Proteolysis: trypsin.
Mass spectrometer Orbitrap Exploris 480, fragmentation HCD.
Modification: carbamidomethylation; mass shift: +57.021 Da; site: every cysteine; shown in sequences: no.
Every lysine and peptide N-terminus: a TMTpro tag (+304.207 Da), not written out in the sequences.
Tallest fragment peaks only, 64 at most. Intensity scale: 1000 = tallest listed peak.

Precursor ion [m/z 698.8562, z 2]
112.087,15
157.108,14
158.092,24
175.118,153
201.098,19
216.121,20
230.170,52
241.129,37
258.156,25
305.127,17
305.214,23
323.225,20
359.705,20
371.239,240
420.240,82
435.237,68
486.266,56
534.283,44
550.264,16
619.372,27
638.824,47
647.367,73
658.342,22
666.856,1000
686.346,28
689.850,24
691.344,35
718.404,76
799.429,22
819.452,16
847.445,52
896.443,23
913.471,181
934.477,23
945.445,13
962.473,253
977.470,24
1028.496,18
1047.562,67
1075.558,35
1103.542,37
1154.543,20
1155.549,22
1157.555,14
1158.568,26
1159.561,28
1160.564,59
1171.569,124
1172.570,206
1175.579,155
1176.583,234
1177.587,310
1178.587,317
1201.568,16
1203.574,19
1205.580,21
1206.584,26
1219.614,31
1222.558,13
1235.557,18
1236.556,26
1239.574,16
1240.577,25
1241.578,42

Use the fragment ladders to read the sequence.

Neutral precursor mass: 1395.698 Da, from m/z 698.8562 at charge 2+.

y ions read from the C-terminal end; the starting point is water plus a proton (19.018):
y1 175.118: +156.100 = R
y3 435.237: +260.119 = possibly L/I + M(+15.99), or P + Y (order not shown)
y4 550.264: +115.027 = D
y 977.470: +427.206 = residues left unassigned
MH+ - last y ion: 419.24 = D with the terminal +304.21

Here is the b series, read from the N-terminus and starting from a proton (1.007):
b1 420.240: +419.233 = D with the terminal +304.21
b2 534.283: +114.043 = N
b3 647.367: +113.084 = L/I
b4 718.404: +71.037 = A
b5 847.445: +129.041 = E
b6 962.473: +115.028 = D
b7 1075.558: +113.085 = L/I
Mass difference, last b ion to MH+ minus H2O: 303.14 = possibly M(+15.99) + R (order not shown)

Given the precursor mass, the b ion at 1075.558 and the y ion at 175.118 break bonds that are 147.04 apart: M(+15.99)

The assignment is DNLAEDIM(ox)R, and calculation gives its mass as 1395.699 Da. The steps do not tell L from I, so the letters chosen there are not shown by the ladders.

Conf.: almost certain
Peak identities:
666.86	precursor-CH4SO²⁺
962.47	b6
371.24	y3-CH4SO
913.47	y8-CH4SO
175.12	y1
420.24	b1
718.40	b4
647.37	b3
435.24	y3
1047.56	a7
486.27	y4-CH4SO
847.45	b5
534.28	b2
1075.56	b7
686.35	y6-CH4SO
619.37	a3
258.16	y2-CH4SO
158.09	y1-NH3
689.85	precursor-H2O²⁺
977.47	y8
305.21	cleaved tag
934.48	a6
799.43	y7-CH4SO
305.13	y2-NH3
550.26	y4
819.45	a5
112.09	imm. R-NH3
157.11	y1-H2O
945.45	b6-NH3